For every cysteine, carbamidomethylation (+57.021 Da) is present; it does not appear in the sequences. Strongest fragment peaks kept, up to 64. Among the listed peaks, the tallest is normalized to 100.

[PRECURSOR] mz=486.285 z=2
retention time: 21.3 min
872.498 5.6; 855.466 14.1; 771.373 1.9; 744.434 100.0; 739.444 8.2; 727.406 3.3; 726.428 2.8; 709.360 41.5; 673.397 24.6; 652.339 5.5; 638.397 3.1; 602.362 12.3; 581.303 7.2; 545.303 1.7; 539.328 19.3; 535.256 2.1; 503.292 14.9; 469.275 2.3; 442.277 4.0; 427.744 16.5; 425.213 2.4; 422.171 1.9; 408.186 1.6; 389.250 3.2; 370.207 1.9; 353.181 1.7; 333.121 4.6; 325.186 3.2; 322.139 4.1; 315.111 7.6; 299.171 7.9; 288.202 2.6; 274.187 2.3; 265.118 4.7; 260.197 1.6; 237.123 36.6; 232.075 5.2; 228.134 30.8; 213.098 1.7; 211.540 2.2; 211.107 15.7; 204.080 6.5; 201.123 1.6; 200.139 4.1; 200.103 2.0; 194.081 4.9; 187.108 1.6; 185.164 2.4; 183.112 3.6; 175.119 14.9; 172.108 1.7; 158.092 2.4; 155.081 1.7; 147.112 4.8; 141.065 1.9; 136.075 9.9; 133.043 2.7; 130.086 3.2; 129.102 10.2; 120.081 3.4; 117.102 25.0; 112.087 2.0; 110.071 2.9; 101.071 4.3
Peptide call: VQAAVNTLR
Confidence in the match: confident, 99%
Modifications: none | Backbone bonds with an ion: 8 of 8 | Observed mass: 970.555 Da
Peak identities:
175.119 y1
288.202 y2
389.250 y3
503.292 y4
602.362 y5
673.397 y6
744.434 y7
872.498 y8
228.134 b2
299.171 b3
370.207 b4
469.275 b5
158.092 y1-17
726.428 y7-18
727.406 y7-17
855.466 y8-17
427.744 y8-18^2+
211.107 b2-17
353.181 b4-17
200.139 a2
172.108 int QA-28
200.103 int QA
101.071 immonium Q
112.087 immonium R-17
Likely also present: CATVPPAVR, 2+, precursor 485.76. Ions: b2 232.075, y2 274.187, b3 333.121, y4 442.277, y5 539.328, y6 638.397, y7 739.444

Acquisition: The biological material was derived from Actinia fragacea. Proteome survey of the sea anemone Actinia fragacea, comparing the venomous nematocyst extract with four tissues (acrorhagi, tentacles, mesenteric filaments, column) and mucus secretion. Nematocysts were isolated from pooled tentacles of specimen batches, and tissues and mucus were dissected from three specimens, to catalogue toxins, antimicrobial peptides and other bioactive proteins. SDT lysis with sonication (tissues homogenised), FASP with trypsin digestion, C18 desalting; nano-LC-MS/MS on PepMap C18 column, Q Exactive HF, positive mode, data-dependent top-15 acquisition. Sample conditions: material: nematocysts; extract: SDT buffer protein extract, trypsin digest. Digestion was done with trypsin. Acquired on Q Exactive HF.